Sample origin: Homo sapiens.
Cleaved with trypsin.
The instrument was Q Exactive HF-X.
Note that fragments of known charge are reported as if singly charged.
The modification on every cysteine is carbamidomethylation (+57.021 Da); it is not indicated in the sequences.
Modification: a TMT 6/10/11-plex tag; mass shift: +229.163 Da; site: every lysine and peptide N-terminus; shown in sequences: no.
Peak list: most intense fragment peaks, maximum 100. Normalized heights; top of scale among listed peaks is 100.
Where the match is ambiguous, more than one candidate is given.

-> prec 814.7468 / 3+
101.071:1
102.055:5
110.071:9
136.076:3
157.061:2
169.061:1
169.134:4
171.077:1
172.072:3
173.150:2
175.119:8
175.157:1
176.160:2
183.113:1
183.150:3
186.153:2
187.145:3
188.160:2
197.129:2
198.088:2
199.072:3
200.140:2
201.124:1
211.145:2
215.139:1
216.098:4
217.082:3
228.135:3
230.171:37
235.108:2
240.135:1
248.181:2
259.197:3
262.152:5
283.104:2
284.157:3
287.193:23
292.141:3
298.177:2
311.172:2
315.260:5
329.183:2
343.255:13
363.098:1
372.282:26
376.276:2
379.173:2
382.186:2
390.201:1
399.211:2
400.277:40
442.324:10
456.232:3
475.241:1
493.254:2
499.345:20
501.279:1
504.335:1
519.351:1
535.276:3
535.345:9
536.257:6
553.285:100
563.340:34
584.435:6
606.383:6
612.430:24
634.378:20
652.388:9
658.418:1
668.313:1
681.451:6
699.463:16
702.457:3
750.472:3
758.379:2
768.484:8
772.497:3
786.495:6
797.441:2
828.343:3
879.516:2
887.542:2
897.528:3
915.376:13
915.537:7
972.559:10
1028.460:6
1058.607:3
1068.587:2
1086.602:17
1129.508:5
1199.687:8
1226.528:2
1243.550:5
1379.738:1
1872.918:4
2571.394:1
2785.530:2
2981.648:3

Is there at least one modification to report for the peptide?
Negative.

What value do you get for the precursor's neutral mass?
It comes to 2441.219 Da, via (m/z − 1.00728) × 3.

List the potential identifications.
IVGISSEGNLNTLSCDPGHSR [99%]

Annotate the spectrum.
y1 +R	175.119
y2 +S	262.152
y3 +H	399.211
y4 +G	456.232
y5 +P	553.285
y6 +D	668.313
y7 +C	828.343
y8 +S	915.376
y9 +L	1028.460
y10 +T	1129.508
y11 +N	1243.550
b1 +I	343.255
b2 +V	442.324
b3 +G	499.345
b4 +I	612.430
b5 +S	699.463
b6 +S	786.495
b7 +E	915.537
b8 +G	972.559
b9 +N	1086.602
b10 +L	1199.687
y3-17	382.186
y5-18	535.276
y5-17	536.257
y11-17	1226.528
b5-18	681.451
b6-18	768.484
b7-18	897.528
b9-18	1068.587
b16-17	1872.918
a1	315.260
a4	584.435
a7	887.542
a9	1058.607
GN internal	172.072
IS-18 internal	183.113
TL-28 internal	187.145
TL-18 internal	197.129
NT-18 internal	198.088
SE-18 internal	199.072
NL-28 internal	200.140
IS internal	201.124
TL internal	215.139
NT internal	216.098
SE internal	217.082
NL internal	228.135
PGH internal	292.141
LNT-18 internal	311.172
LNT internal	329.183
SCD internal	363.098
PGHS internal	379.173
Imm-E	102.055
Imm-H	110.071
cleaved tag	230.171

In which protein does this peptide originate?
Transmembrane protein 131 (TMEM131, Q92545), residues 1174 to 1194.

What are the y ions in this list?
y1, y2, y3, y4, y5, y6, y7, y8, y9, y10 and y11.

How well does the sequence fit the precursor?
Using the theoretical m/z of 814.7463, one obtains an error of +0.6 ppm.